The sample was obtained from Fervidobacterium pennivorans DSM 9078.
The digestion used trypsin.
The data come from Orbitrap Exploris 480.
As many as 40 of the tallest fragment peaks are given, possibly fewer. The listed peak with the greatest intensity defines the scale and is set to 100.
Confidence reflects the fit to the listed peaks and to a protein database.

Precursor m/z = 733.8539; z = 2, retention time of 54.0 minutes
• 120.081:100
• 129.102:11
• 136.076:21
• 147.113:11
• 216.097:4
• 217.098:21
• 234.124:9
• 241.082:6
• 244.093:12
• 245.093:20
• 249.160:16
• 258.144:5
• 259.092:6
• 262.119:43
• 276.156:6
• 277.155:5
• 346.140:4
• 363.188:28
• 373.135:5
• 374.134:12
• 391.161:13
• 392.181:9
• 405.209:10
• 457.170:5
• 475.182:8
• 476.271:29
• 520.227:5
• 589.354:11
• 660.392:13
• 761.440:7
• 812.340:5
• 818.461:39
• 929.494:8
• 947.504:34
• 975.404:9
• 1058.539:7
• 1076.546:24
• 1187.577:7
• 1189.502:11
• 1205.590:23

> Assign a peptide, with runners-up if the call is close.
FNEEEGTAILSEK
Probability: 99%
Competing matches: none found

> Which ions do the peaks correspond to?
Imm-F 120.081; y1-H2O 129.102; y1 147.113; internal NE-CO 216.097; a2 234.124; internal EE-H2O 241.082; internal NE 244.093; b2-NH3 245.093; y2-H2O 258.144; internal EE 259.092; b2 262.119; y2 276.156; y3 363.188; internal NEE 373.135; b3-NH3 374.134; b3 391.161; y4 476.271; y5 589.354; y6 660.392; y7 761.440; y8 818.461; y9-H2O 929.494; y9 947.504; y10-H2O 1058.539; y10 1076.546; y11-H2O 1187.577; y11 1205.590
Likely also present: YIDVYYEDTER (2+), giving b2 277.155; b3 392.181; y3 405.209; y6 812.340; y7 975.404; y9 1189.502